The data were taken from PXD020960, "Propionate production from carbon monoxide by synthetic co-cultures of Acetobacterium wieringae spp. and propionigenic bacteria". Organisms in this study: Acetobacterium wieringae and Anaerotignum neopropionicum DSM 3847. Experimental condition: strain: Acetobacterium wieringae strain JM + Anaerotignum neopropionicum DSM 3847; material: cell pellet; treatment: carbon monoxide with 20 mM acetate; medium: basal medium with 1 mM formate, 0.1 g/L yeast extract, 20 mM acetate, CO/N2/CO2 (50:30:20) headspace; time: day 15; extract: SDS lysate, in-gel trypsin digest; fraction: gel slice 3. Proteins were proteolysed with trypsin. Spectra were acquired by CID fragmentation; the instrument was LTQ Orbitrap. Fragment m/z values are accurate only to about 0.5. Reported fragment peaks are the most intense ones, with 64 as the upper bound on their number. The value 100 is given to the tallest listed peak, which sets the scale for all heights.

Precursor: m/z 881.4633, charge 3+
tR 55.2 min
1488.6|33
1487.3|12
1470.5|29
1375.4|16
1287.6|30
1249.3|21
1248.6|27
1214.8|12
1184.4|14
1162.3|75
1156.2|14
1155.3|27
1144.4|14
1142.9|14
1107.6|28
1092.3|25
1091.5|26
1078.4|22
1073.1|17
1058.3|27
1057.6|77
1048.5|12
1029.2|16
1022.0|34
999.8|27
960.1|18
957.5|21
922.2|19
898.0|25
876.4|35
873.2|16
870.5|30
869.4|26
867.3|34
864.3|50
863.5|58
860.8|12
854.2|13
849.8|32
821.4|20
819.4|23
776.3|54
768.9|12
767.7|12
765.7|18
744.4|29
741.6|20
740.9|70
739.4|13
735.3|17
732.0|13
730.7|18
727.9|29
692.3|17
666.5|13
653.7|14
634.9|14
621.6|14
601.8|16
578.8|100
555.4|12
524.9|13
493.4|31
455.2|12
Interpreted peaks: y(9) (957.5), y(10) (1058.3), y(11) (1155.3), y(12)(2+) (634.9), y(13)(2+) (692.3), y(14)(2+) (740.9), y(15)(2+) (776.3), y(16)(2+) (849.8), y(20)(2+) (1029.2), y(21)(2+) (1057.6), y(23)(2+) (1142.9), b(13) (1162.3), b(16) (1487.3), b(16)(2+) (744.4), b(26)(2+) (1248.6), b(16)-H2O(2+) (735.3), y(11) M+1 (1156.2)
Best hit: GLSTAVGDEGGFAPDLPTADAVIDLIK (prob. 0.90)
Mods: none; Source protein: Enolase (eno, A0A136WDC6); Location: 199-225; Organism: Anaerotignum neopropionicum